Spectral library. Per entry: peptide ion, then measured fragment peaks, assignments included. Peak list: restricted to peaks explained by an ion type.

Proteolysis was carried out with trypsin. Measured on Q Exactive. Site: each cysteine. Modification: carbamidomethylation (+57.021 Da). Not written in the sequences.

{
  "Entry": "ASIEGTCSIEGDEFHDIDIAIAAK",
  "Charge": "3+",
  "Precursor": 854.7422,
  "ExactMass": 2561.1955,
  "peaks": [[102.056, 1520, "imm. E"], [110.072, 3806, "imm. H"], [129.103, 6215, "y1-H2O"], [131.082, 2264, "a2"], [133.044, 3789, "imm. C(cam)"], [141.066, 1950, "b2-H2O"], [147.113, 6469, "y1"], [159.077, 3696, "b2"], [185.129, 1764, "internal-IA"], [201.124, 4235, "y2-NH3"], [215.140, 3156, "internal-IE-CO"], [218.150, 7568, "y2"], [243.135, 3591, "internal-IE"], [248.071, 1438, "internal-CS"], [254.151, 9999, "b3-H2O"], [262.087, 1139, "internal-TC"], [272.160, 1781, "b3"], [289.188, 9662, "y3"], [300.157, 1678, "internal-IEG"], [302.099, 1080, "internal-EGD"], [330.167, 1128, "internal-SIE"], [402.273, 3073, "y4"], [473.309, 3274, "y5"], [481.205, 2013, "internal-HDID"], [586.393, 2661, "y6"], [701.419, 1805, "y7"], [757.877, 1427, "y14^2+"], [814.504, 1636, "y8"], [929.526, 3357, "y9"], [1066.594, 3139, "y10"], [1213.650, 1452, "y11"], [1514.740, 1260, "y14"], [1643.784, 4299, "y15"], [1756.873, 2007, "y16"], [1843.897, 2120, "y17"]]
}
P(correct): 99%

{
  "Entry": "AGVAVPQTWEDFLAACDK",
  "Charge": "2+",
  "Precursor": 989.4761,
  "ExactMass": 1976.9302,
  "peaks": [[101.070, 285, "a2"], [120.081, 446, "imm. F"], [129.066, 345, "b2"], [129.102, 747, "y1-H2O"], [130.087, 243, "y1-NH3"], [143.118, 882, "internal-VA-CO"], [147.113, 320, "y1"], [157.098, 399, "internal-GV"], [159.092, 457, "imm. W"], [171.113, 986, "internal-VA"], [200.139, 578, "a3"], [226.119, 3269, "internal-PQ"], [228.135, 9999, "b3"], [244.129, 211, "y2-H2O"], [260.140, 226, "internal-TW-CO"], [262.141, 637, "y2"], [271.177, 2744, "a4"], [276.065, 324, "internal-CD"], [288.136, 400, "internal-TW"], [299.172, 8525, "b4"], [309.157, 811, "internal-PQT-H2O"], [327.167, 1753, "internal-PQT"], [327.203, 667, "internal-GVAV"], [370.247, 1705, "a5"], [376.187, 317, "internal-DFL"], [398.242, 451, "b5"], [422.171, 1683, "y3"], [431.155, 320, "internal-WED"], [493.210, 2214, "y4"], [513.246, 366, "internal-PQTW"], [564.247, 2385, "y5"], [642.294, 790, "internal-PQTWE"], [677.330, 1423, "y6"], [757.317, 1277, "internal-PQTWED"], [824.398, 1976, "y7"], [939.423, 1255, "y8"], [1068.468, 1117, "y9"], [1254.554, 901, "y10"], [1355.595, 1715, "y11"], [1562.687, 551, "y13-H2O"], [1580.716, 1863, "y13"]]
}
P(correct): 99%

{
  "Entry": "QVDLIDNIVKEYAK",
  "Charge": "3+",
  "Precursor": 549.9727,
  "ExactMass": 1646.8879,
  "peaks": [[101.071, 1573, "a1"], [129.103, 8106, "y1-H2O"], [130.087, 4235, "y1-NH3"], [136.076, 3275, "imm. Y"], [147.113, 4565, "y1"], [199.181, 1729, "internal-LI-CO"], [200.140, 6985, "a2"], [201.124, 9999, "y2-NH3"], [210.124, 1399, "b2-H2O"], [211.109, 2199, "b2-NH3"], [218.150, 2433, "y2"], [227.176, 392, "internal-LI"], [228.136, 1675, "b2"], [229.119, 5048, "internal-DL"], [230.078, 4487, "internal-DN"], [240.134, 778, "internal-KE-H2O"], [258.145, 528, "internal-KE"], [293.114, 375, "internal-EY"], [315.166, 1031, "a3"], [325.151, 3637, "b3-H2O"], [326.135, 1100, "b3-NH3"], [339.204, 421, "internal-VKE-H2O"], [343.161, 3953, "b3"], [357.213, 557, "internal-VKE"], [381.214, 2615, "y3"], [428.251, 571, "a4"], [438.235, 4220, "b4-H2O"], [442.229, 511, "internal-DNIV"], [456.247, 811, "b4"], [492.247, 2498, "y4-H2O"], [510.256, 3678, "y4"], [638.354, 5768, "y5"], [666.349, 3641, "b6-H2O"], [719.419, 428, "y6-H2O"], [737.421, 6711, "y6"], [780.387, 4443, "b7-H2O"], [850.507, 494, "y7"], [964.541, 1021, "y8"], [1079.566, 4847, "y9"], [1192.656, 2669, "y10"]]
}
P(correct): 99%

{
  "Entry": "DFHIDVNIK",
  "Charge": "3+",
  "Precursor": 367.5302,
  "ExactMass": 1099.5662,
  "peaks": [[110.072, 9999, "imm. H"], [120.081, 3073, "imm. F"], [129.102, 4880, "y1-H2O"], [130.087, 3706, "y1-NH3"], [147.113, 5576, "y1"], [200.140, 3254, "internal-NI-CO"], [214.118, 729, "internal-VN"], [228.134, 441, "internal-NI"], [235.108, 1511, "a2"], [257.138, 529, "internal-FH-CO"], [260.196, 1511, "y2"], [285.135, 2934, "internal-FH"], [357.212, 2900, "y3-NH3"], [374.239, 2319, "y3"], [382.151, 1739, "b3-H2O"], [398.217, 669, "internal-FHI"], [400.163, 3767, "b3"], [513.243, 787, "b4"], [588.332, 475, "y5"], [628.271, 1961, "b5"], [701.418, 720, "y6"]]
}
P(correct): 99%

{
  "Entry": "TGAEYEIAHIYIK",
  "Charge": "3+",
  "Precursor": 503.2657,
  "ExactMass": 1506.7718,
  "peaks": [[101.070, 2690, "internal-GA-CO"], [102.055, 4004, "imm. E"], [110.072, 3879, "imm. H"], [129.066, 2005, "internal-GA"], [129.102, 2502, "y1-H2O"], [130.087, 2905, "y1-NH3"], [136.076, 9999, "imm. Y"], [141.066, 981, "b2-H2O"], [147.113, 3708, "y1"], [159.077, 6664, "b2"], [173.092, 1783, "internal-AE-CO"], [201.087, 1411, "internal-AE"], [209.104, 1681, "internal-AH"], [212.103, 309, "b3-H2O"], [223.155, 448, "internal-HI-CO"], [230.114, 1308, "b3"], [249.160, 785, "internal-IY-CO"], [251.151, 846, "internal-HI"], [258.109, 1144, "internal-GAE"], [260.197, 1493, "y2"], [265.118, 4025, "internal-EY-CO"], [275.102, 739, "internal-EY-H2O"], [277.154, 706, "internal-IY"], [293.113, 2048, "internal-EY"], [322.187, 3747, "internal-IAH"], [364.149, 271, "internal-AEY"], [414.214, 388, "internal-HIY"], [423.259, 1374, "y3"], [435.271, 423, "internal-IAHI"], [451.229, 926, "internal-EIAH"], [485.252, 1023, "internal-AHIY"], [536.345, 1517, "y4"], [666.356, 261, "y11-H2O^2+"], [673.401, 1664, "y5"], [744.445, 2287, "y6"], [857.525, 2228, "y7"]]
}
P(correct): 99%